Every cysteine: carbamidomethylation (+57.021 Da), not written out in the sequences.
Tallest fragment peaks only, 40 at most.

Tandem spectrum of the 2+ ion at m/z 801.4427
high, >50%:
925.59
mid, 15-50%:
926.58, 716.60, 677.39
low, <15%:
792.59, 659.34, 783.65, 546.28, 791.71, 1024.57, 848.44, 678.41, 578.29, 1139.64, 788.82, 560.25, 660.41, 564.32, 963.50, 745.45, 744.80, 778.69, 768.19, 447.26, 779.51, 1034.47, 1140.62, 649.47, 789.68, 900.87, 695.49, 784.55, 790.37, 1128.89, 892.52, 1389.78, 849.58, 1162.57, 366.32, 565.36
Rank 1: VLSYDVPPQEILTK
How sure: highly likely, 90%
Modifications: none | Molecular formula: C74H120N16O23 | Share of listed intensity explained: 65% | From protein: Mechanosensory protein 2 (CGI_10014244, K1QR58) | Protein positions: 98-111 | Protein's organism: Magallana gigas
What each peak is:
* 560.25 = b5-H2O
* 578.29 = b5
* 649.47 = a6
* 659.34 = b6-H2O
* 660.41 = b6-H2O 13C
* 677.39 = b6
* 678.41 = b6 13C
* 695.49 = y12(2+)
* 792.59 = parent-H2O(2+)
* 925.59 = y8
* 926.58 = y8 13C
* 1024.57 = y9
* 1139.64 = y10
* 1140.62 = y10 13C
* 1389.78 = y12

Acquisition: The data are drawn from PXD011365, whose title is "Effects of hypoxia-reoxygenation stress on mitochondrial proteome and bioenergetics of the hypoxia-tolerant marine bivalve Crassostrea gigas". Organism(s): Magallana gigas. Sample conditions: material: gill mitochondria; extract: phosphoprotein-enriched mitochondrial proteins. Digestion was done with trypsin. MS2 resolution: low (0.5 m/z tolerance).